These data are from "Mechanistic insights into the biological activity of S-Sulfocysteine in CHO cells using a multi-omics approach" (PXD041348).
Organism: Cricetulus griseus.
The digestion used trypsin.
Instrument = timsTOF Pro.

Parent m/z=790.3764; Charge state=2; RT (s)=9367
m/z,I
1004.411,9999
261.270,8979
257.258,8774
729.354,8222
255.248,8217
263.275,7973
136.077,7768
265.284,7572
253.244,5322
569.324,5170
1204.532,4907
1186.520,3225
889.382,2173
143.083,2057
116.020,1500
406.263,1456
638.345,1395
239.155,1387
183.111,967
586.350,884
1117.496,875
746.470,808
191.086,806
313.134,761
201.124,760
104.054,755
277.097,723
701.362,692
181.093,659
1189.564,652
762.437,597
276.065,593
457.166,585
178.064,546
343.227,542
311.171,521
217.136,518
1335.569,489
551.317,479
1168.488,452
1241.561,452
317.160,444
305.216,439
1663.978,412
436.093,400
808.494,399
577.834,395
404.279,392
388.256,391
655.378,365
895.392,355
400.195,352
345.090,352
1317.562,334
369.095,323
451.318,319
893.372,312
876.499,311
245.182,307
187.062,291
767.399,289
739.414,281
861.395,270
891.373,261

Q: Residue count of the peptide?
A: Residues: 10.

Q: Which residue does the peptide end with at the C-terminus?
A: Leucine or isoleucine, i.e. L/I.

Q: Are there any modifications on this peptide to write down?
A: Yes, specifically a TMTpro tag on the N-terminus, carbamidomethylation on C3 and carbamidomethylation on C4.

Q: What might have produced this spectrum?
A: [TMTpro]-TYC[Carbamidomethyl]C[Carbamidomethyl]DLSMLI
Est. probability: 99%
Next best: none close

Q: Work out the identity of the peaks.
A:
- 245.18: y2
- 406.26: b1
- 569.32: b2
- 729.35: b3
- 889.38: b4
- 1004.41: b5
- 1117.50: b6
- 1204.53: b7
- 1335.57: b8
- 551.32: b2-H2O
- 1186.52: b7-H2O
- 1317.56: b8-H2O
- 701.36: a3
- 861.40: a4
- 436.09: internal C[Carbamidomethyl]C[Carbamidomethyl]D
- 104.05: immonium M
- 136.08: immonium Y
- 305.22: tag ion

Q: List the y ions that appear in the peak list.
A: y2.

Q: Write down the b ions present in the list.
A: b1, b2, b3, b4, b5, b6, b7 and b8.